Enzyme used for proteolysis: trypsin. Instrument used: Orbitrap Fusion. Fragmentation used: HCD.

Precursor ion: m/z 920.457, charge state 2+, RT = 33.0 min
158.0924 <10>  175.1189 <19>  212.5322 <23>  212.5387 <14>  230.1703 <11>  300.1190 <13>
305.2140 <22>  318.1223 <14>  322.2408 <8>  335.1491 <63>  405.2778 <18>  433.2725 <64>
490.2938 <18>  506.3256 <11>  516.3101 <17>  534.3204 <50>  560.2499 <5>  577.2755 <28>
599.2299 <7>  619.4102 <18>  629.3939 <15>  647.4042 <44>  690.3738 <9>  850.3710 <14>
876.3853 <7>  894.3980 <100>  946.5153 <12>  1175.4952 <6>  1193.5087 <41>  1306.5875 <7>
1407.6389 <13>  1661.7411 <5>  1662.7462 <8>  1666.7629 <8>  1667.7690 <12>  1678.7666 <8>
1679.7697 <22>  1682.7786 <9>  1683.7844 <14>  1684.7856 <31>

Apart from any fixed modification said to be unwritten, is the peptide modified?
Yes. Reportable: a TMTpro tag on the N-terminus and carbamidomethylation on C12.

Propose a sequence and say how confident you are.
#1 [TMTpro]-QTLPSDTSELEC[Carbamidomethyl]R (99%)

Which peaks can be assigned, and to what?
y1-NH3: 158.0924
y1: 175.1189
internal PSD: 300.1190
tag ion: 305.2140
y2-NH3: 318.1223
y2: 335.1491
a1: 405.2778
b1: 433.2725
a2: 506.3256
b2-H2O: 516.3101
b2: 534.3204
y4-NH3: 560.2499
y4: 577.2755
a3: 619.4102
b3-H2O: 629.3939
b3: 647.4042
y7-H2O: 876.3853
y7: 894.3980
b6: 946.5153
y10-H2O: 1175.4952
y10: 1193.5087
y11: 1306.5875
y12: 1407.6389

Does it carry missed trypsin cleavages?
No, none.